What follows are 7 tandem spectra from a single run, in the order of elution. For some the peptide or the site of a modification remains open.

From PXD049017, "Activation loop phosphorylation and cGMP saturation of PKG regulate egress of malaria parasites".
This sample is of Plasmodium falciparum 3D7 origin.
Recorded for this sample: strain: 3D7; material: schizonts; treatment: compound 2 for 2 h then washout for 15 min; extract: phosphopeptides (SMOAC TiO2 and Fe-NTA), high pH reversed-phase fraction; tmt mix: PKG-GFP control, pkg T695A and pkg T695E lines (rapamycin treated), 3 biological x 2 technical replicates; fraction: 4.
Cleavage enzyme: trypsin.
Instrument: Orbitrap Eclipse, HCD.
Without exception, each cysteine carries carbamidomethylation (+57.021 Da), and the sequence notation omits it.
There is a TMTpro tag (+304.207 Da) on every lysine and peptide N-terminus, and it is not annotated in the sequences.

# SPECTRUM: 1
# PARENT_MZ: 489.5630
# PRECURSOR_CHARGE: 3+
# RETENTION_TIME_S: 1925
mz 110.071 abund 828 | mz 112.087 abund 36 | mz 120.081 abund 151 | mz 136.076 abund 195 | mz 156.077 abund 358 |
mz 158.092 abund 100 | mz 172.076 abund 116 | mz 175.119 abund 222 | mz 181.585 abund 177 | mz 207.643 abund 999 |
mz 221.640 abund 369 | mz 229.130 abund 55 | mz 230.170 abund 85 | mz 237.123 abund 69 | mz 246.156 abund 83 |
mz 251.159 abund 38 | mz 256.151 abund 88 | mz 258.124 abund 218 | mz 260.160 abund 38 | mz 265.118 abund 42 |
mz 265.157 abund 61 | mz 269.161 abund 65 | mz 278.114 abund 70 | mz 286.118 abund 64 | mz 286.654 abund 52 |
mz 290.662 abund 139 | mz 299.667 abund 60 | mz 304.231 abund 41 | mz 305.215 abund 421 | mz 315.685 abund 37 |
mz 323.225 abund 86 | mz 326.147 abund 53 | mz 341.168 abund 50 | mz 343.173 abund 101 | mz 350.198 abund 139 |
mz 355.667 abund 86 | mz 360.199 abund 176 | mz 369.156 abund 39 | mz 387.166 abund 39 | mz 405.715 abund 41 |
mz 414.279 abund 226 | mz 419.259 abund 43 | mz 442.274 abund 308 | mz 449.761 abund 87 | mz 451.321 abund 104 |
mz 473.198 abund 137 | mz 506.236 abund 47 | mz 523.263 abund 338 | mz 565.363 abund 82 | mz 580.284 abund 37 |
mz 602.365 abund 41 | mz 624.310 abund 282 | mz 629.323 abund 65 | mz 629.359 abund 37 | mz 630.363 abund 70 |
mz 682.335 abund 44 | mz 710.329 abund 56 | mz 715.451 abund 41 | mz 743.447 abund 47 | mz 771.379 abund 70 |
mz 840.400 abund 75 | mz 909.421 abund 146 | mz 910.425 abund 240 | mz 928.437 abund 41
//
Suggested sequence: HSS(ph)FTYNAR - more likely than not, 80% / HS(ph)SFTYNAR - less likely, 20%
Source protein: Serine/threonine protein kinase, putative (PF3D7_1356800, Q8IDD4)
Peak labels (top candidate):
- immonium H, 110.071
- immonium R-NH3, 112.087
- immonium F, 120.081
- immonium Y, 136.076
- y1-NH3, 158.092
- y1, 175.119
- b1^2, 221.640
- y2-NH3, 229.130
- internal TY-CO, 237.123
- y2, 246.156
- b2-H2O^2, 256.151
- internal TY, 265.118
- b2^2, 265.157
- internal YN, 278.114
- b3-H3PO4^2, 299.667
- whole tag, 305.215
- y3-NH3, 343.173
- y3, 360.199
- a1, 414.279
- b1, 442.274
- y4-NH3, 506.236
- y4, 523.263
- y5, 624.310
- y6, 771.379
- y7-H3PO4, 840.400

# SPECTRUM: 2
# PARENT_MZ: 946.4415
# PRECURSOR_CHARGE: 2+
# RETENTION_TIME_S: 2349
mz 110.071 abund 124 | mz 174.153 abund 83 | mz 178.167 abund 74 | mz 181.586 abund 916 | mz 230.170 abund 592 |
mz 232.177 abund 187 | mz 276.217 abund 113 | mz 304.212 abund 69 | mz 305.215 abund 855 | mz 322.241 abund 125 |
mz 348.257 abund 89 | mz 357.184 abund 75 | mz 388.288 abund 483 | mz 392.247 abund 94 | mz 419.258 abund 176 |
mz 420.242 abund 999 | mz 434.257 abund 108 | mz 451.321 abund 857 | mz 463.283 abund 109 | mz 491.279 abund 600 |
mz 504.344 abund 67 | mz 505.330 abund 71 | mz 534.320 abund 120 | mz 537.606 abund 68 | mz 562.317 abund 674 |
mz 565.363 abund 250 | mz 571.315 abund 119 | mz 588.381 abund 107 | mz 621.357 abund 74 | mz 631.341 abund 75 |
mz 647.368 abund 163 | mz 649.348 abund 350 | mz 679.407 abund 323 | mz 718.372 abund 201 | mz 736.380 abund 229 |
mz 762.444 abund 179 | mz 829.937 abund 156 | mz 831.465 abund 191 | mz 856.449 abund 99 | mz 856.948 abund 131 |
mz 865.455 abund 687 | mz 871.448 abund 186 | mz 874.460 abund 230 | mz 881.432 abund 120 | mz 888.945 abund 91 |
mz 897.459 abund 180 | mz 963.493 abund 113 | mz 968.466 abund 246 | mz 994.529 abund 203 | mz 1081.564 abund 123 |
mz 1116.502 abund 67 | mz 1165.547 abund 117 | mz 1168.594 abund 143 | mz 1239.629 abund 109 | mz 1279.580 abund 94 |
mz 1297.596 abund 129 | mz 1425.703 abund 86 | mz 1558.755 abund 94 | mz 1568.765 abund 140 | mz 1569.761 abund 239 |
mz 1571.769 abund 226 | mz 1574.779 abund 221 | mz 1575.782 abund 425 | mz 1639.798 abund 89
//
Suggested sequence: DAASSYS(ph)M(ox)NNK - almost certain, 98%
Bonds covered: 8 of 10; Source protein: Uncharacterized protein (PF3D7_1207000, Q8I5X5)
Peak labels:
- whole tag, 305.215
- a1, 392.247
- b1, 420.242
- y1, 451.321
- a2, 463.283
- b2, 491.279
- a3, 534.320
- b3, 562.317
- y2, 565.363
- a4, 621.357
- b4-H2O, 631.341
- b4, 649.348
- y3, 679.407
- b5-H2O, 718.372
- b5, 736.380
- y4-CH4SO, 762.444
- b6-H2O, 881.432
- prec-H3PO4^2, 897.459
- b7-H3PO4, 968.466

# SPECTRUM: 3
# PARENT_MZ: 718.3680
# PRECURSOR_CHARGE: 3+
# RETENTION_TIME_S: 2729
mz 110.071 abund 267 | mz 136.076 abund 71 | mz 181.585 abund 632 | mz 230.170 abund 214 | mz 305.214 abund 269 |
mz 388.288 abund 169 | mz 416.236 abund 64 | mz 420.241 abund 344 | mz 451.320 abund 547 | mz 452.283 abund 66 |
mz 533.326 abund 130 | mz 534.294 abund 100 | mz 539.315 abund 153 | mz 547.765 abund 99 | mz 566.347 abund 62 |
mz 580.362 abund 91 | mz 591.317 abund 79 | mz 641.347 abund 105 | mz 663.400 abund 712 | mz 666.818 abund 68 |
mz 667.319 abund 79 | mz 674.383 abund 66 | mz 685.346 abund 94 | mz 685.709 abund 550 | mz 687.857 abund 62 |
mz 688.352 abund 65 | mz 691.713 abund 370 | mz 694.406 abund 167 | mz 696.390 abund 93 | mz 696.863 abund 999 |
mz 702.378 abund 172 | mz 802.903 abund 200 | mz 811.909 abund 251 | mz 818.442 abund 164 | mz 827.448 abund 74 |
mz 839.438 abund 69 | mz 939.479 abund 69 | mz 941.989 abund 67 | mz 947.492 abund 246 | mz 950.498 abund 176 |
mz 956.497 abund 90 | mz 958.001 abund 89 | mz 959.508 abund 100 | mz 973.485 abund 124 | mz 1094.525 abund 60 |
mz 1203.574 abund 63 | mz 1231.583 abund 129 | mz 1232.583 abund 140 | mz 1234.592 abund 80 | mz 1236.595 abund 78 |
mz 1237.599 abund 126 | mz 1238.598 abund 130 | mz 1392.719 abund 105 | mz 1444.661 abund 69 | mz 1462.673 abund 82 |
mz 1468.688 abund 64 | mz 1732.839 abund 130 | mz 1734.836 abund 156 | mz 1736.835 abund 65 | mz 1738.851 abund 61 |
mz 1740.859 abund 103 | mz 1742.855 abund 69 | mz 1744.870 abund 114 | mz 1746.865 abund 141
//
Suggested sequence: DIYTNRNQT(ph)PDK - almost certain, 99%
Bonds covered: 8 of 11; Source protein: Chloroquine resistance marker protein (PF3D7_1343800, C0H5G6)
Peak labels:
- immonium Y, 136.076
- whole tag, 305.214
- b1, 420.241
- y1, 451.320
- b2, 533.326
- b6^2, 534.294
- y2, 566.347
- b7^2, 591.317
- y3, 663.400
- prec-H3PO4^3, 685.709
- b3, 696.390
- b9-H3PO4^2, 696.863
- b11-H3PO4^2, 802.903
- y11-H3PO4^2, 818.442
- b9-H3PO4, 1392.719

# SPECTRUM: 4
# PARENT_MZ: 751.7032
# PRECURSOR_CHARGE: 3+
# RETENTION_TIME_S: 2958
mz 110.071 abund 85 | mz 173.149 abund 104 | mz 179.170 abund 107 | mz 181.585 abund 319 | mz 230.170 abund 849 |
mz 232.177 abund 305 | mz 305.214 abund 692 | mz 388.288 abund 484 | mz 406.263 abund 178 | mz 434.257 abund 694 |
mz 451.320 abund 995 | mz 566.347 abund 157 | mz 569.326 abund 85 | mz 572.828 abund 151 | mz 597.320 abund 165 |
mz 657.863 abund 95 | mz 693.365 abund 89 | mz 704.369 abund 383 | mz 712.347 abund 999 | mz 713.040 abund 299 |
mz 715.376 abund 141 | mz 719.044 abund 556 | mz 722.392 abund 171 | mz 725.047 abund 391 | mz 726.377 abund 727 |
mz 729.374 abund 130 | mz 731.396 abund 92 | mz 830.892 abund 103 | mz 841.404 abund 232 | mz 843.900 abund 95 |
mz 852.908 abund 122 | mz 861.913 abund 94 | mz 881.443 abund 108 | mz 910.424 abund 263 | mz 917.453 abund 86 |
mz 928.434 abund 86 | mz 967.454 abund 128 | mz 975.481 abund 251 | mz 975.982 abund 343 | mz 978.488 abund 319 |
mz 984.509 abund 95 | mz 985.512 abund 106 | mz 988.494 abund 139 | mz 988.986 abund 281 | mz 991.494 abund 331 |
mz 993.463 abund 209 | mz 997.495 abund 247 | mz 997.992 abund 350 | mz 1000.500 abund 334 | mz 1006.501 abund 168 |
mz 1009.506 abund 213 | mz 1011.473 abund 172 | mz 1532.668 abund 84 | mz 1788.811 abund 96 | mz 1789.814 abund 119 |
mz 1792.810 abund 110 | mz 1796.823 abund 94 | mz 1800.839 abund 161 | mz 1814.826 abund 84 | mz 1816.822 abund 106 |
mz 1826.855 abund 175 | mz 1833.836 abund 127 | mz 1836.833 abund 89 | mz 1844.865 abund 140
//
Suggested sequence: EYDKT(ph)SDCDK - highly likely, 85% / EYDKTS(ph)DCDK - less likely, 15%
Bonds covered: 9 of 9; Source protein: Uncharacterized protein (PF3D7_1362700, C0H5K2)
Peak labels (top candidate):
- whole tag, 305.214
- a1, 406.263
- b1, 434.257
- y1, 451.320
- y2, 566.347
- a2, 569.326
- b4^2, 572.828
- b2, 597.320
- b6-H3PO4^2, 657.863
- b3, 712.347
- b7-H3PO4^2, 715.376
- prec-H3PO4^3, 719.044
- y7-H3PO4^2, 722.392
- y3, 726.377
- y4, 841.404
- b9-H3PO4^2, 852.908
- y9^2, 910.424
- y5, 928.434
- y6-H3PO4, 1011.473

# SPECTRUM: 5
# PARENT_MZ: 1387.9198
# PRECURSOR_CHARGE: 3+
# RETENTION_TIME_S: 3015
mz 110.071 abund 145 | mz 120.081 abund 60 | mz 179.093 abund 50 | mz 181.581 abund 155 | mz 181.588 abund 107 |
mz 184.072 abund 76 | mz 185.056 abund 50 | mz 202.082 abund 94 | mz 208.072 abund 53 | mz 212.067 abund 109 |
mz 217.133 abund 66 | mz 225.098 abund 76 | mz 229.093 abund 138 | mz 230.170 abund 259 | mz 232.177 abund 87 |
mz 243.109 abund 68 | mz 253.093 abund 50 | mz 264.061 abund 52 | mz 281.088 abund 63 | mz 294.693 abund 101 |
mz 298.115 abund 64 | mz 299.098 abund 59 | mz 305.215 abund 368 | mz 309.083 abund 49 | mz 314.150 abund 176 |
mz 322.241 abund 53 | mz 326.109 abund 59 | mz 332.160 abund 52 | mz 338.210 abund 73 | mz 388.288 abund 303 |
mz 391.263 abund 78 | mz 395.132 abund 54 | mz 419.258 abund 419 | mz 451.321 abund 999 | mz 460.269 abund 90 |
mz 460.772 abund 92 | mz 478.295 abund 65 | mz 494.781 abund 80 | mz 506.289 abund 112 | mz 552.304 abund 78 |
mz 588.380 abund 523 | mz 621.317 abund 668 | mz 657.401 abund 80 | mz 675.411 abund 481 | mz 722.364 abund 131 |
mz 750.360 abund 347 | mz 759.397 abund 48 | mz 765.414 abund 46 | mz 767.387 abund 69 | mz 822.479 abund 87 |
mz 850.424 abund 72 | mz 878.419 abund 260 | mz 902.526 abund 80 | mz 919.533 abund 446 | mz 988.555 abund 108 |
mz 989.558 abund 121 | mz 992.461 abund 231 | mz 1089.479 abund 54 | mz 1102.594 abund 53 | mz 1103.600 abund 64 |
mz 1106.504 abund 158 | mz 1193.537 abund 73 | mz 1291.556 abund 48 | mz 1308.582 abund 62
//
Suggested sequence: NSDEQNNSNNNNNNSSSSNFCSNNNS(ph)PFSHK - almost certain, 98%
Bonds covered: 13 of 30; Source protein: DNA-(apurinic or apyrimidinic site) endonuclease (APE1, O97240)
Peak labels:
- immonium H, 110.071
- immonium F, 120.081
- internal NS-H2O, 184.072
- internal NS, 202.082
- internal SH, 225.098
- internal NN, 229.093
- internal QN, 243.109
- y2^2, 294.693
- whole tag, 305.215
- internal PFS-H2O, 314.150
- internal PFS, 332.160
- y3^2, 338.210
- a1, 391.263
- b1, 419.258
- y1, 451.321
- y5^2, 460.269
- y5^2 iso1, 460.772
- a2, 478.295
- y6-H3PO4^2, 494.781
- b2, 506.289
- y2, 588.380
- b3, 621.317
- y3-H2O, 657.401
- y3, 675.411
- a4, 722.364
- b4, 750.360
- y4, 822.479
- a5, 850.424
- b5, 878.419
- y5, 919.533
- y6-H3PO4, 988.555
- y6-H3PO4 iso1, 989.558
- b6, 992.461
- b7-NH3, 1089.479
- y7-H3PO4, 1102.594
- y7-H3PO4 iso1, 1103.600
- b7, 1106.504
- b8, 1193.537

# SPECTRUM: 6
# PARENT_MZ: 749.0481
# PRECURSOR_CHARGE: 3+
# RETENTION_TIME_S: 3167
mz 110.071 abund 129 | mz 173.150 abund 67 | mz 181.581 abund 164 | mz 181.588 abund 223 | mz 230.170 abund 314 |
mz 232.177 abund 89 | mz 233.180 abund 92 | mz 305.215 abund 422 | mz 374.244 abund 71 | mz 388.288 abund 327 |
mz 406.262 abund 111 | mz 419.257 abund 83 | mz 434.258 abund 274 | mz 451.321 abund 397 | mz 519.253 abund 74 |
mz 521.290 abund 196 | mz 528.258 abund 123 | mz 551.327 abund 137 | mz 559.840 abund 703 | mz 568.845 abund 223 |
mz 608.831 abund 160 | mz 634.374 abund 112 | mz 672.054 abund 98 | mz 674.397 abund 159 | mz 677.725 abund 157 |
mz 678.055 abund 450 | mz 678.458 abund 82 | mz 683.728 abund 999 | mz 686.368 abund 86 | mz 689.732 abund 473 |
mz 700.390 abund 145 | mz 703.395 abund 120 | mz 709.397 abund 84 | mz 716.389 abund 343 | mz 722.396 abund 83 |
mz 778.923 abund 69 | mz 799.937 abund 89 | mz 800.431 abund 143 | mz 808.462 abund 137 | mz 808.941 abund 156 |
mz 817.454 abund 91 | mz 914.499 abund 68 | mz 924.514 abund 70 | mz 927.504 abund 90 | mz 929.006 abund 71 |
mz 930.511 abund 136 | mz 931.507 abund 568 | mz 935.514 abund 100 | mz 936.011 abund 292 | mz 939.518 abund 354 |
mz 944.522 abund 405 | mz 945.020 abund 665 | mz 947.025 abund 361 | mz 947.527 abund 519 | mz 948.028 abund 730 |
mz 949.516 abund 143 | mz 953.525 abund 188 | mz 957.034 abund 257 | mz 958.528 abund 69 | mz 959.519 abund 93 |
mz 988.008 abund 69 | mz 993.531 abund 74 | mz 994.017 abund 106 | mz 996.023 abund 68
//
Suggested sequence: ESIS(ph)LDGTGRS(ph)ARK - highly likely, 85% / ESIS(ph)LDGT(ph)GRSARK - less likely, 15%
Bonds covered: 6 of 13; Source protein: Uncharacterized protein (PF3D7_0606000, C6KSQ8)
Peak labels (top candidate):
- whole tag, 305.215
- y4-H3PO4^2, 374.244
- a1, 406.262
- b1, 434.258
- y1, 451.321
- b2, 521.290
- y8-H3PO4^2, 559.840
- y8^2, 608.831
- b3, 634.374
- y3, 678.458
- b4-H3PO4, 703.395
- prec-H3PO4^3, 716.389
- b6-H3PO4, 931.507

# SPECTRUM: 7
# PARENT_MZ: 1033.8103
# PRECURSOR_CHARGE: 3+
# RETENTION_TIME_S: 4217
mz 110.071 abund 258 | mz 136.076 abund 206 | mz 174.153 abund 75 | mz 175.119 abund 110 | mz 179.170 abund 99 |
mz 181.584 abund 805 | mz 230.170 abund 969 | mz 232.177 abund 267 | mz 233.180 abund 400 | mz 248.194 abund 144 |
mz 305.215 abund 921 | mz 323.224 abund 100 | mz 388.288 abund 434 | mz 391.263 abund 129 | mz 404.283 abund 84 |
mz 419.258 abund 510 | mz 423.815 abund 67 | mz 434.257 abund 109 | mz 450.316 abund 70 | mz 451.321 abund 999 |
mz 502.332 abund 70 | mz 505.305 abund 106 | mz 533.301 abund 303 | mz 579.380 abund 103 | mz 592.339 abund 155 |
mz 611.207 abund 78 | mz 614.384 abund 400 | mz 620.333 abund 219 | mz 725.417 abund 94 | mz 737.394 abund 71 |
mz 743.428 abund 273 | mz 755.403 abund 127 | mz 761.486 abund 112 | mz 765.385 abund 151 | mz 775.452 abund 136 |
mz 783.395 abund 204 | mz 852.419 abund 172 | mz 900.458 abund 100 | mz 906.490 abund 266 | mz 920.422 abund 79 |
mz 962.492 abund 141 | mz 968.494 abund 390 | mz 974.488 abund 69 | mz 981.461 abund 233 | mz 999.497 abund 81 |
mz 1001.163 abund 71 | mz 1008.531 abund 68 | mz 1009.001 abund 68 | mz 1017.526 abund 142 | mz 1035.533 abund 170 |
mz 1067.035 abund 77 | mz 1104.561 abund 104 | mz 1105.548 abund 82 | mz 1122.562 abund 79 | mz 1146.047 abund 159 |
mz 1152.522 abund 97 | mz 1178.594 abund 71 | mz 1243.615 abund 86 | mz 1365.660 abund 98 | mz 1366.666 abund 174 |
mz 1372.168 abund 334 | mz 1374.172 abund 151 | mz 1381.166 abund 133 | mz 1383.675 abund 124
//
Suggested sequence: NNSYS(ph)EGNTNKS(ph)EYEYK - about even, 55% / NNSYS(ph)EGNT(ph)NKSEYEYK - about even, 40%
Source protein: Chorein N-terminal domain-containing protein (PF3D7_0522400, C0H4F8)
Peak labels (top candidate):
- immonium Y, 136.076
- whole tag, 305.215
- a1, 391.263
- b1, 419.258
- y1, 451.321
- a2, 505.305
- b2, 533.301
- a3, 592.339
- y2, 614.384
- b3, 620.333
- y3-H2O, 725.417
- y3, 743.428
- a4, 755.403
- b4-H2O, 765.385
- b4, 783.395
- b5-H3PO4, 852.419
- b11-H3PO4^2, 900.458
- y4, 906.490
- b6-H3PO4, 981.461
- y5-H2O, 1017.526
- y5, 1035.533
- y6-H3PO4, 1104.561
- b8-H3PO4, 1152.522